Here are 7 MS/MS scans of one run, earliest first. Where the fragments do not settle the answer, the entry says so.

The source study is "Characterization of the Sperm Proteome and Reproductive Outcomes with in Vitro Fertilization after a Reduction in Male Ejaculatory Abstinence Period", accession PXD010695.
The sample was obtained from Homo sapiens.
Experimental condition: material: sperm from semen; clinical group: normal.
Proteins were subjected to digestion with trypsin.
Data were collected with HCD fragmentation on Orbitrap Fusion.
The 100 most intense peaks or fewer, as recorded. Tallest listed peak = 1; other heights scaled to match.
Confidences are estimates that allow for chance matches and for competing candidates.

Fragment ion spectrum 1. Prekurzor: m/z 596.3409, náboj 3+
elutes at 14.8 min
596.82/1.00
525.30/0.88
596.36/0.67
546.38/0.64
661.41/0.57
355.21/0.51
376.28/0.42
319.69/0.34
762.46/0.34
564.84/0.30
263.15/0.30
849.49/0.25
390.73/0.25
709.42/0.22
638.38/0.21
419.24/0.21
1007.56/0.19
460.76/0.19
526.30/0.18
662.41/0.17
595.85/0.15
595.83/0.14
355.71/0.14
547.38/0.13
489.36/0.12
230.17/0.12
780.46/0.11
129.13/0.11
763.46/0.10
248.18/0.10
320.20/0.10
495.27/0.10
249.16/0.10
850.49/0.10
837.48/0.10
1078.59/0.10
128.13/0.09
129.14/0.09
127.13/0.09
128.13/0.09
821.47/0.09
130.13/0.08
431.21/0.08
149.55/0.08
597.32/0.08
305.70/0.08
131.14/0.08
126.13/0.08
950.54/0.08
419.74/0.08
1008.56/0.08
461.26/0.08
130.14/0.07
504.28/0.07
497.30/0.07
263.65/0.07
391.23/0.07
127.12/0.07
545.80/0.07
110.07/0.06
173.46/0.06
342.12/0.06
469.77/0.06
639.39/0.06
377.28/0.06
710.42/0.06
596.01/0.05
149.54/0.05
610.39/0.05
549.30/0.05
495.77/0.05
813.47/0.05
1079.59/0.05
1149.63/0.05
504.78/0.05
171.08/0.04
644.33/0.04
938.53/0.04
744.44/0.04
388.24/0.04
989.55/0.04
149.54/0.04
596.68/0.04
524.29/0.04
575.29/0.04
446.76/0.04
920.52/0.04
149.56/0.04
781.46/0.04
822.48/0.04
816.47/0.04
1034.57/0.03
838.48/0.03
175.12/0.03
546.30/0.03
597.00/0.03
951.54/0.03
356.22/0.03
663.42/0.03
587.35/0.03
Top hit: [TMT6plex]-TGHIAAGTSTN[Deamidated]GIK[TMT6plex], 0.99
Elemental formula: C71[13C]8H133N19[15N]2O25 | Theoretical neutral mass: 1785.9991 Da | Precursor mass error: +1.0 ppm | Organism: Homo sapiens
Assigned peaks:
m/z 376.28: y1
m/z 489.36: y2
m/z 546.38: y3
m/z 661.41: y4
m/z 762.46: y5
m/z 849.49: y6
m/z 950.54: y7
m/z 1007.56: y8
m/z 504.28: y8²⁺
m/z 1078.59: y9
m/z 1149.63: y10
m/z 388.24: b2
m/z 525.30: b3
m/z 263.15: b3²⁺
m/z 638.38: b4
m/z 319.69: b4²⁺
m/z 709.42: b5
m/z 355.21: b5²⁺
m/z 780.46: b6
m/z 390.73: b6²⁺
m/z 837.48: b7
m/z 419.24: b7²⁺
m/z 938.53: b8
m/z 469.77: b8²⁺
m/z 744.44: y5-H2O
m/z 989.55: y8-H2O
m/z 495.27: y8-H2O²⁺
m/z 920.52: b8-H2O
m/z 460.76: b8-H2O²⁺
m/z 497.30: a3
m/z 610.39: a4
m/z 110.07: imm. H
m/z 230.17: whole tag
m/z 126.13: reporter ion
m/z 127.12: reporter ion
m/z 127.13: reporter ion
m/z 128.13: reporter ion
m/z 128.13: reporter ion
m/z 129.13: reporter ion
m/z 129.14: reporter ion
m/z 130.13: reporter ion
m/z 130.14: reporter ion
m/z 131.14: reporter ion
m/z 263.65: b3²⁺ M+1
m/z 320.20: b4²⁺ M+1
m/z 355.71: b5²⁺ M+1
m/z 356.22: b5²⁺ M+2
m/z 377.28: y1 M+1
m/z 391.23: b6²⁺ M+1
m/z 419.74: b7²⁺ M+1
m/z 461.26: b8-H2O²⁺ M+1
m/z 495.77: y8-H2O²⁺ M+1
m/z 504.78: y8²⁺ M+1
m/z 526.30: b3 M+1
m/z 547.38: y3 M+1
m/z 639.39: b4 M+1
m/z 662.41: y4 M+1
m/z 663.42: y4 M+2
m/z 710.42: b5 M+1
m/z 763.46: y5 M+1
m/z 781.46: b6 M+1
m/z 838.48: b7 M+1
m/z 850.49: y6 M+1
m/z 951.54: y7 M+1
m/z 1008.56: y8 M+1
m/z 1079.59: y9 M+1

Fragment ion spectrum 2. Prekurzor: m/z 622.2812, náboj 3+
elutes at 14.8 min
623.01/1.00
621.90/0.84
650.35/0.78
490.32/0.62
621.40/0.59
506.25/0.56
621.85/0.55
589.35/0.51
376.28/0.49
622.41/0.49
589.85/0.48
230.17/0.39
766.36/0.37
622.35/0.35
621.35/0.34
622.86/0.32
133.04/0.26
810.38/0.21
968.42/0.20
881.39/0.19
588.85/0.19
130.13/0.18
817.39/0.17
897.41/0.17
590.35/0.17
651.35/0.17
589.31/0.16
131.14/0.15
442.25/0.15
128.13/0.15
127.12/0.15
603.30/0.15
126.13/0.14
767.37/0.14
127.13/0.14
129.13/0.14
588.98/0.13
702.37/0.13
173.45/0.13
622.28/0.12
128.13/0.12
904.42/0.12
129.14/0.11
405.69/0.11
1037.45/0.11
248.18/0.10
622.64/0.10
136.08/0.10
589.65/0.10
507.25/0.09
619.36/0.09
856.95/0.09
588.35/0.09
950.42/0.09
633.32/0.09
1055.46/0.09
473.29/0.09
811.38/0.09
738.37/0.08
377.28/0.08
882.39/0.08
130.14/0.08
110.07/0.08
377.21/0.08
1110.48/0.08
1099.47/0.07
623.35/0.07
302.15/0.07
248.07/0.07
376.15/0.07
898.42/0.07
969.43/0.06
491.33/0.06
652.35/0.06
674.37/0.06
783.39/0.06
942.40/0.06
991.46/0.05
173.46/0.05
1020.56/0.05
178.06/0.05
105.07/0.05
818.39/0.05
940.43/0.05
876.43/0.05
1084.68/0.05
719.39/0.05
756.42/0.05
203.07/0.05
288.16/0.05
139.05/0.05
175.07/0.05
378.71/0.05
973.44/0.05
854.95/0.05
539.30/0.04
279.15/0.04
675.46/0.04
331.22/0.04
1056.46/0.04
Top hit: [TMT6plex]-M[Oxidation]EPYN[Deamidated]SSC[Carbamidomethyl]C[Carbamidomethyl]NK[TMT6plex], 0.99
Elemental formula: C70[13C]8H123N17[15N]2O27S3 | Theoretical neutral mass: 1863.8207 Da | Precursor mass error: +0.6 ppm | Organism: Homo sapiens
Assigned peaks:
m/z 376.28: y1
m/z 490.32: y2
m/z 650.35: y3
m/z 810.38: y4
m/z 405.69: y4²⁺
m/z 897.41: y5
m/z 1099.47: y7
m/z 377.21: b1
m/z 506.25: b2
m/z 603.30: b3
m/z 766.36: b4
m/z 881.39: b5
m/z 968.42: b6
m/z 1055.46: b7
m/z 473.29: y2-NH3
m/z 633.32: y3-NH3
m/z 442.25: b2-CH4SO
m/z 539.30: b3-CH4SO
m/z 702.37: b4-CH4SO
m/z 817.39: b5-CH4SO
m/z 904.42: b6-CH4SO
m/z 950.42: b6-H2O
m/z 991.46: b7-CH4SO
m/z 1037.45: b7-H2O
m/z 738.37: a4
m/z 940.43: a6
m/z 622.28: p³⁺
m/z 175.07: internal SS
m/z 203.07: internal N[Deamidated]S
m/z 248.07: internal SC[Carbamidomethyl]
m/z 376.15: internal PYN[Deamidated]
m/z 133.04: imm. C(cam)
m/z 136.08: imm. Y
m/z 230.17: whole tag
m/z 126.13: reporter ion
m/z 127.12: reporter ion
m/z 127.13: reporter ion
m/z 128.13: reporter ion
m/z 128.13: reporter ion
m/z 129.13: reporter ion
m/z 129.14: reporter ion
m/z 130.13: reporter ion
m/z 130.14: reporter ion
m/z 131.14: reporter ion
m/z 377.28: y1 M+1
m/z 507.25: b2 M+1
m/z 651.35: y3 M+1
m/z 767.37: b4 M+1
m/z 811.38: y4 M+1
m/z 818.39: b5-CH4SO M+1
m/z 882.39: b5 M+1
m/z 898.42: y5 M+1
m/z 969.43: b6 M+1
m/z 1056.46: b7 M+1

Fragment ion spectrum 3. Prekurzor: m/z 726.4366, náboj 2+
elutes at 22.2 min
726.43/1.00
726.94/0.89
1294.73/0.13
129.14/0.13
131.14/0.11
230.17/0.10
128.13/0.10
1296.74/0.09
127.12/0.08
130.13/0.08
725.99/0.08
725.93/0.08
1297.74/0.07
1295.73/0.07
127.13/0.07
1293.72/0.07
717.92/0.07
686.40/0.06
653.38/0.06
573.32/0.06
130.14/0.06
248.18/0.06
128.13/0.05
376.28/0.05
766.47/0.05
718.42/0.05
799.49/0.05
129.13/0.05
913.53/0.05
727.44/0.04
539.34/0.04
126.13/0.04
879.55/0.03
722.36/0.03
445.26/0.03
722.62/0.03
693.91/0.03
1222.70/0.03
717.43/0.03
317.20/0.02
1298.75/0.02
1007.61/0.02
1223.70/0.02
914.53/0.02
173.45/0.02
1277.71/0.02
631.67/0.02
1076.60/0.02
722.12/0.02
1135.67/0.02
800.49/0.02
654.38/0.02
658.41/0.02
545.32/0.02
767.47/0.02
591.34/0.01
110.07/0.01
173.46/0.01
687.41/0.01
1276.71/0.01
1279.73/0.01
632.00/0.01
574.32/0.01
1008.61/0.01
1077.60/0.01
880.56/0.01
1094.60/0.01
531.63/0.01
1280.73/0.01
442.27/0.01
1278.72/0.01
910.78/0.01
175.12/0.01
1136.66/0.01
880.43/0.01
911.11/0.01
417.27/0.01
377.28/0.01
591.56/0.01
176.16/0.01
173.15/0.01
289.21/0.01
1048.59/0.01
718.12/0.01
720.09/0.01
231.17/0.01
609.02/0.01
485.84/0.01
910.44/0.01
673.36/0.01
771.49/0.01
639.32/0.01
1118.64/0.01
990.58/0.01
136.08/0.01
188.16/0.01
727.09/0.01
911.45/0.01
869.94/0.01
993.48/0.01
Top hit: [TMT6plex]-SQQLLNYK[TMT6plex], 0.99
Elemental formula: C60[13C]8H112N14[15N]2O18 | Theoretical neutral mass: 1450.8550 Da | Precursor mass error: +2.5 ppm | Organism: Homo sapiens
Assigned peaks:
m/z 376.28: y1
m/z 539.34: y2
m/z 653.38: y3
m/z 766.47: y4
m/z 879.55: y5
m/z 1007.61: y6
m/z 1135.67: y7
m/z 317.20: b1
m/z 445.26: b2
m/z 573.32: b3
m/z 686.40: b4
m/z 799.49: b5
m/z 913.53: b6
m/z 1076.60: b7
m/z 990.58: y6-NH3
m/z 1118.64: y7-NH3
m/z 289.21: a1
m/z 417.27: a2
m/z 545.32: a3
m/z 658.41: a4
m/z 771.49: a5
m/z 1048.59: a7
m/z 717.43: p-H2O²⁺
m/z 717.92: p-NH3²⁺
m/z 726.43: p²⁺
m/z 136.08: imm. Y
m/z 230.17: whole tag
m/z 126.13: reporter ion
m/z 127.12: reporter ion
m/z 127.13: reporter ion
m/z 128.13: reporter ion
m/z 128.13: reporter ion
m/z 129.13: reporter ion
m/z 129.14: reporter ion
m/z 130.13: reporter ion
m/z 130.14: reporter ion
m/z 131.14: reporter ion
m/z 231.17: whole tag M+1
m/z 377.28: y1 M+1
m/z 574.32: b3 M+1
m/z 654.38: y3 M+1
m/z 687.41: b4 M+1
m/z 718.42: p-NH3²⁺ M+1
m/z 726.94: p²⁺ M+1
m/z 727.44: p²⁺ M+2
m/z 767.47: y4 M+1
m/z 800.49: b5 M+1
m/z 880.56: y5 M+1
m/z 914.53: b6 M+1
m/z 1008.61: y6 M+1
m/z 1077.60: b7 M+1
m/z 1136.66: y7 M+1

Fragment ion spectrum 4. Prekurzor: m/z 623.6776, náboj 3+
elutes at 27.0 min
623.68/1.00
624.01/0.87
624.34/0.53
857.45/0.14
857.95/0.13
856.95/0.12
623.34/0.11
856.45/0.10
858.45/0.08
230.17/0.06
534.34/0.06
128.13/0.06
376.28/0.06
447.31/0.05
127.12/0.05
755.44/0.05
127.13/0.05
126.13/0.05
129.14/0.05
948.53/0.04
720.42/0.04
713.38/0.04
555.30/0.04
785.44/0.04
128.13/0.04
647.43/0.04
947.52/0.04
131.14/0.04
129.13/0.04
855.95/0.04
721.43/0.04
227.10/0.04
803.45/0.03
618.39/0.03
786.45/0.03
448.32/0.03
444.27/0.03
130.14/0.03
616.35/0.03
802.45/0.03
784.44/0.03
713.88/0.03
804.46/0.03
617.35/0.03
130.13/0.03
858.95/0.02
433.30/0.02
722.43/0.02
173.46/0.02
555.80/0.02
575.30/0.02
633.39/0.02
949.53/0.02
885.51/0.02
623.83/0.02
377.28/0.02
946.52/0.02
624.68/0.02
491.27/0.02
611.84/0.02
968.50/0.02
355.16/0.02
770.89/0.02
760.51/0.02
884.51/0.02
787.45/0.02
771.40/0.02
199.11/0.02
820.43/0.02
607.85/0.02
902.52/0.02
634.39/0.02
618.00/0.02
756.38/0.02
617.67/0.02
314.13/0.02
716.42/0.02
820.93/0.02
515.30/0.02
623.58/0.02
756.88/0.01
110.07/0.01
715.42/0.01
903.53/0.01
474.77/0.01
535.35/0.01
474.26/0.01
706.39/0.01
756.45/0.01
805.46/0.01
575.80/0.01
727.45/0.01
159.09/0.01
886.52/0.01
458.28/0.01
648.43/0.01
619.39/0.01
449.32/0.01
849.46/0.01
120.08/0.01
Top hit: [TMT6plex]-VDATVSVPESWAK[TMT6plex] + a sodium ion in place of a proton (+21.982 Da) (site open), 0.90
Organism: Homo sapiens
Assigned peaks:
m/z 376.28: y1
m/z 447.31: y2
m/z 633.39: y3
m/z 720.42: y4
m/z 968.50: y6
m/z 713.38: y11²⁺
m/z 770.89: y12²⁺
m/z 444.27: b2
m/z 515.30: b3
m/z 616.35: b4
m/z 715.42: b5
m/z 802.45: b6
m/z 784.44: b6-H2O
m/z 617.67: p-H2O³⁺
m/z 623.68: p³⁺
m/z 159.09: imm. W
m/z 230.17: whole tag
m/z 126.13: reporter ion
m/z 127.12: reporter ion
m/z 127.13: reporter ion
m/z 128.13: reporter ion
m/z 128.13: reporter ion
m/z 129.13: reporter ion
m/z 129.14: reporter ion
m/z 130.13: reporter ion
m/z 130.14: reporter ion
m/z 131.14: reporter ion
m/z 377.28: y1 M+1
m/z 448.32: y2 M+1
m/z 449.32: y2 M+2
m/z 618.00: p-H2O³⁺ M+1
m/z 624.01: p³⁺ M+1
m/z 624.34: p³⁺ M+2
m/z 624.68: p³⁺ M+3
m/z 634.39: y3 M+1
m/z 713.88: y11²⁺ M+1
m/z 721.43: y4 M+1
m/z 722.43: y4 M+2
m/z 771.40: y12²⁺ M+1

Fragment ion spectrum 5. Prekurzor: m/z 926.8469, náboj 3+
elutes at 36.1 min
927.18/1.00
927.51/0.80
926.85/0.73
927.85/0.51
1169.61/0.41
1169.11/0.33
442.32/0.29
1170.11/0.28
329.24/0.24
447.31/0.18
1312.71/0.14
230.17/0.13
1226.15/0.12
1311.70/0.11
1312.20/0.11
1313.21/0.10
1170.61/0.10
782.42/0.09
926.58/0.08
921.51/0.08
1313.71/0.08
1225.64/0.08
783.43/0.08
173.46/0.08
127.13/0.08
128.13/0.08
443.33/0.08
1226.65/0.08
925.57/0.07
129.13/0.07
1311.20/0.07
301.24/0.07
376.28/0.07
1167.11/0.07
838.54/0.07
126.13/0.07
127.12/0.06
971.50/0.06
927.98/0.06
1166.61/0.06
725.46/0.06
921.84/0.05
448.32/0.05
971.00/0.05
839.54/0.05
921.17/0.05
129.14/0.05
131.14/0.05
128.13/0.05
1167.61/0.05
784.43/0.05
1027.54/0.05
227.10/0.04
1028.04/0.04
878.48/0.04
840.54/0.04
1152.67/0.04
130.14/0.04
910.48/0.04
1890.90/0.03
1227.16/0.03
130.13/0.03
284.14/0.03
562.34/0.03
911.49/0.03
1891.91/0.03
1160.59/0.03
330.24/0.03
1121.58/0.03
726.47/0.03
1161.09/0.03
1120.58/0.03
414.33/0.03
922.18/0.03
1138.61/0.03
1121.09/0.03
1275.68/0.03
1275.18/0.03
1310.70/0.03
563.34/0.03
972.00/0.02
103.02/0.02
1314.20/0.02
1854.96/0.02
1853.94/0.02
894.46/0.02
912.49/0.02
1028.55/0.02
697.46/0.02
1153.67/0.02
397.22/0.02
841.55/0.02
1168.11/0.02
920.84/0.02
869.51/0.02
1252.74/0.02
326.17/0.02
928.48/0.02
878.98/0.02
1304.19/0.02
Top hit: unassigned

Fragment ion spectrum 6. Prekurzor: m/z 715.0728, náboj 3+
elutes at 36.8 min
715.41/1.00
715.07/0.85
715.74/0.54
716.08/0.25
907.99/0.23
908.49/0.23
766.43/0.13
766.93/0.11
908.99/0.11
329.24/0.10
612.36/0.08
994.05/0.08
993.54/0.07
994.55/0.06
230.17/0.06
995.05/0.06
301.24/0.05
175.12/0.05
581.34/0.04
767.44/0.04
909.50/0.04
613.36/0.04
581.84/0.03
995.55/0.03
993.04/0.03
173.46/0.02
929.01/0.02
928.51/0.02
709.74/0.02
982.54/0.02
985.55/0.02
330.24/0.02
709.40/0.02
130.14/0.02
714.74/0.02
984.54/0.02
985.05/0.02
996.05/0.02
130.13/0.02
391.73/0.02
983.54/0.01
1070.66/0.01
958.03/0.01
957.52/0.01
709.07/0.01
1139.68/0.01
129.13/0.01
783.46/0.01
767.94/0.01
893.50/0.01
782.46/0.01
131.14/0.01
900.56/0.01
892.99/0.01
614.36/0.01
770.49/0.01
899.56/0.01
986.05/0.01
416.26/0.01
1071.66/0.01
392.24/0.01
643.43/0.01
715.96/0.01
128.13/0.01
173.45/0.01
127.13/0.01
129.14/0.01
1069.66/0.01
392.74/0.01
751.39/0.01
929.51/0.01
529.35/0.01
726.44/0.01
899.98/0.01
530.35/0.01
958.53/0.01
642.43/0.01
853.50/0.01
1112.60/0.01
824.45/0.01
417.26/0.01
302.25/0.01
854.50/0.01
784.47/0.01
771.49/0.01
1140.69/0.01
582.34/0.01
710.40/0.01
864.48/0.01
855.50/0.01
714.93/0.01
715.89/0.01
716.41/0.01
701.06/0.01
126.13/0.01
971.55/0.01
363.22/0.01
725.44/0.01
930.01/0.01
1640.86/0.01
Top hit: [TMT6plex]-VPADLGAEAGLQQLLGALR + a sodium ion in place of a proton (+21.982 Da) (site open), 0.90
Organism: Homo sapiens
Assigned peaks:
m/z 175.12: y1
m/z 416.26: y4
m/z 529.35: y5
m/z 642.43: y6
m/z 770.49: y7
m/z 1139.68: y11
m/z 766.43: y15²⁺
m/z 907.99: y18²⁺
m/z 329.24: b1
m/z 612.36: b4
m/z 725.44: b5
m/z 782.46: b6
m/z 853.50: b7
m/z 301.24: a1
m/z 709.07: p-H2O³⁺
m/z 715.07: p³⁺
m/z 230.17: whole tag
m/z 126.13: reporter ion
m/z 127.13: reporter ion
m/z 128.13: reporter ion
m/z 129.13: reporter ion
m/z 129.14: reporter ion
m/z 130.13: reporter ion
m/z 130.14: reporter ion
m/z 131.14: reporter ion
m/z 302.25: a1 M+1
m/z 330.24: b1 M+1
m/z 613.36: b4 M+1
m/z 614.36: b4 M+2
m/z 709.40: p-H2O³⁺ M+1
m/z 709.74: p-H2O³⁺ M+2
m/z 715.41: p³⁺ M+1
m/z 715.74: p³⁺ M+2
m/z 716.08: p³⁺ M+3
m/z 766.93: y15²⁺ M+1
m/z 767.44: y15²⁺ M+2
m/z 767.94: y15²⁺ M+3
m/z 771.49: y7 M+1
m/z 854.50: b7 M+1
m/z 855.50: b7 M+2
m/z 908.49: y18²⁺ M+1
m/z 908.99: y18²⁺ M+2
m/z 909.50: y18²⁺ M+3
m/z 1140.69: y11 M+1

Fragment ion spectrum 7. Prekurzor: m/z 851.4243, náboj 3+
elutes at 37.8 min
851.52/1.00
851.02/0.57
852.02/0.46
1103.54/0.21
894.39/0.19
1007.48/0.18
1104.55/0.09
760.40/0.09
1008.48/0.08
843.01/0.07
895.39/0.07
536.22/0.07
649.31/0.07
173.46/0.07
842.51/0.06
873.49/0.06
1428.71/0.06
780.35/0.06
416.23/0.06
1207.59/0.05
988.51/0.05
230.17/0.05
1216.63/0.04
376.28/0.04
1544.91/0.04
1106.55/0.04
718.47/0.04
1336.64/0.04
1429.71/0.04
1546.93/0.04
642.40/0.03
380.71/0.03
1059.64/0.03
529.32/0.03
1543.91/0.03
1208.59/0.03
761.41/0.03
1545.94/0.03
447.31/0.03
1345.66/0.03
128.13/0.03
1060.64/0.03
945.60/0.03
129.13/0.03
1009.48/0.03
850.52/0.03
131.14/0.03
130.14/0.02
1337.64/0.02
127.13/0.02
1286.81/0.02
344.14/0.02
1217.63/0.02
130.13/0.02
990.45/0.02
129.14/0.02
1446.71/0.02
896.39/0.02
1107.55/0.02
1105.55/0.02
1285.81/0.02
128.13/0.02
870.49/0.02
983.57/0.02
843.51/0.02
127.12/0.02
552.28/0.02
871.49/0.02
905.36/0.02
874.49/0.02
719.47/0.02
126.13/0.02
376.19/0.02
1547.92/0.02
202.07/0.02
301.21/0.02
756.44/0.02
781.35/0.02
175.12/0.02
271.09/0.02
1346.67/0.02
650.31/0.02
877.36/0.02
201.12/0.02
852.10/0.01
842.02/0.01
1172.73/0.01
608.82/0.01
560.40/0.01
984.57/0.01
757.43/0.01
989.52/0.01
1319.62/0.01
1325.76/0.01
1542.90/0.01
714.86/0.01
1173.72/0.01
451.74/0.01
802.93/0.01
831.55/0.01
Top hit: [TMT6plex]-TSNK[Succinyl]IDDIETVINMLC[Carbamidomethyl]NSR, 0.90
Elemental formula: C102[13C]4H179N28[15N]O39S2 | Theoretical neutral mass: 2551.2461 Da | Precursor mass error: +1.9 ppm | Organism: Homo sapiens
Assigned peaks:
m/z 175.12: y1
m/z 376.19: y3
m/z 536.22: y4
m/z 649.31: y5
m/z 780.35: y6
m/z 894.39: y7
m/z 1007.48: y8
m/z 1106.55: y9
m/z 1207.59: y10
m/z 1336.64: y11
m/z 760.40: b4
m/z 380.71: b4²⁺
m/z 873.49: b5
m/z 988.51: b6
m/z 1103.54: b7
m/z 552.28: b7²⁺
m/z 1216.63: b8
m/z 608.82: b8²⁺
m/z 1345.66: b9
m/z 1446.71: b10
m/z 877.36: y7-NH3
m/z 990.45: y8-NH3
m/z 1319.62: y11-NH3
m/z 1428.71: b10-H2O
m/z 714.86: b10-H2O²⁺
m/z 201.12: internal TV
m/z 344.14: internal IDD
m/z 230.17: whole tag
m/z 126.13: reporter ion
m/z 127.12: reporter ion
m/z 127.13: reporter ion
m/z 128.13: reporter ion
m/z 128.13: reporter ion
m/z 129.13: reporter ion
m/z 129.14: reporter ion
m/z 130.13: reporter ion
m/z 130.14: reporter ion
m/z 131.14: reporter ion
m/z 650.31: y5 M+1
m/z 761.41: b4 M+1
m/z 781.35: y6 M+1
m/z 874.49: b5 M+1
m/z 895.39: y7 M+1
m/z 896.39: y7 M+2
m/z 989.52: b6 M+1
m/z 1008.48: y8 M+1
m/z 1009.48: y8 M+2
m/z 1104.55: b7 M+1
m/z 1105.55: b7 M+2
m/z 1107.55: y9 M+1
m/z 1208.59: y10 M+1
m/z 1217.63: b8 M+1
m/z 1337.64: y11 M+1
m/z 1346.67: b9 M+1
m/z 1429.71: b10-H2O M+1